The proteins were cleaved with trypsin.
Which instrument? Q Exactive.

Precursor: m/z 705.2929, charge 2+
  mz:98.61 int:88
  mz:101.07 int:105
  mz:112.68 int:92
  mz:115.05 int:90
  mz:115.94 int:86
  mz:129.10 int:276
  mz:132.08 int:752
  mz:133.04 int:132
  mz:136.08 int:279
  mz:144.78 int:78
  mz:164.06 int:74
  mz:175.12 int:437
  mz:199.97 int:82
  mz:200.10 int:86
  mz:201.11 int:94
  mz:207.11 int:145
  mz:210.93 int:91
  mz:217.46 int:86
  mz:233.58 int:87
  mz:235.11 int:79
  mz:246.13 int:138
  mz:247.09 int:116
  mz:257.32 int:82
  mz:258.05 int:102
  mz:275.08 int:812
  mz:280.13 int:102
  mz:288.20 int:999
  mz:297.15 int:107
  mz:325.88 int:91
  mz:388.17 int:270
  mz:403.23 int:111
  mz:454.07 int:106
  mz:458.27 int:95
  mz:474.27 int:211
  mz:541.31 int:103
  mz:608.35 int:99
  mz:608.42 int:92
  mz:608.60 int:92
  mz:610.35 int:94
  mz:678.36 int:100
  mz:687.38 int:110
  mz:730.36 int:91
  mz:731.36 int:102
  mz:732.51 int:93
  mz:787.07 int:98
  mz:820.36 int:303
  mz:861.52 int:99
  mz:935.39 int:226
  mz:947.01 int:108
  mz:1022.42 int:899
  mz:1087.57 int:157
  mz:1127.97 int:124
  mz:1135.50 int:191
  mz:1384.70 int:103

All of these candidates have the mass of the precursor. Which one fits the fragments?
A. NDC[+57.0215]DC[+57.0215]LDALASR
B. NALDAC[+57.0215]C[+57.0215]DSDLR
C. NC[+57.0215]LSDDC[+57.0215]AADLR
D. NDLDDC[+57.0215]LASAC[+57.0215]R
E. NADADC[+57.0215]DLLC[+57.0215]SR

C (NC[+57.0215]LSDDC[+57.0215]AADLR). The b and y ion matches total 1 for A, 3 for B, 10 for C, 1 for D and 1 for E.

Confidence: confident, 99%
What each peak is:
y1	175.12
y2	288.20
y3	403.23
y4	474.27
y7	820.36
y8	935.39
y9	1022.42
y10	1135.50
b2	275.08
b3	388.17
b2-NH3	258.05
a2	247.09
immonium C(cam)	133.04